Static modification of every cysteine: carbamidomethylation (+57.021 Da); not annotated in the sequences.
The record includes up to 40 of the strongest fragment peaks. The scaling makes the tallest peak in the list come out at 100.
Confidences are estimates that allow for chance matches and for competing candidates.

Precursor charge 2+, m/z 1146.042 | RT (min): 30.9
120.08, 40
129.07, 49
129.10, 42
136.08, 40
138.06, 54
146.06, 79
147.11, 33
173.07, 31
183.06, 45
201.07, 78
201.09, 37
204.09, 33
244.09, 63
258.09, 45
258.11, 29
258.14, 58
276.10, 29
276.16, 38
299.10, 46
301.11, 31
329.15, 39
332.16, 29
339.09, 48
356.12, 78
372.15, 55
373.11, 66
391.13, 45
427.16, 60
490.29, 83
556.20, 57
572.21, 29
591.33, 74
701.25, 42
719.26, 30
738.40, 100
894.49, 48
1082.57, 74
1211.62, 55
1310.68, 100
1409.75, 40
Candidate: W[Dioxidation]GDAGAEYVVESTGVFTTLEK, probability 0.85; alternatively anything else, probability 0.15
Modifications: dioxidation on W1
Elemental formula: C102H151N23O37
Matched intensity: 66%
Bonds covered: 13 of 20
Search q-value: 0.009
Order not shown by the fragments: W1-G2, A4-E7, S12-T13, G14-V15, T18-L19
Ions assigned:
y1	147.11
y2	276.16
y4	490.29
y5	591.33
y6	738.40
y8	894.49
y10	1082.57
y11	1211.62
y12	1310.68
y13	1409.75
b2	276.10
b3	391.13
b7	719.26
y1-H2O	129.10
y2-H2O	258.14
b2-H2O	258.09
b3-H2O	373.11
b6-H2O	572.21
b7-H2O	701.25
internal-AG	129.07
internal-AE	201.09
internal-GDA	244.09
internal-GAE	258.11
internal-GDAG	301.11
internal-AGAE	329.15
imm. F	120.08
imm. Y	136.08

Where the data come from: Sample origin: Equus caballus. Recorded for this sample: material: synovial fluid; extract: ProteoMiner depleted. Enzyme used for proteolysis: trypsin. The data come from Q Exactive.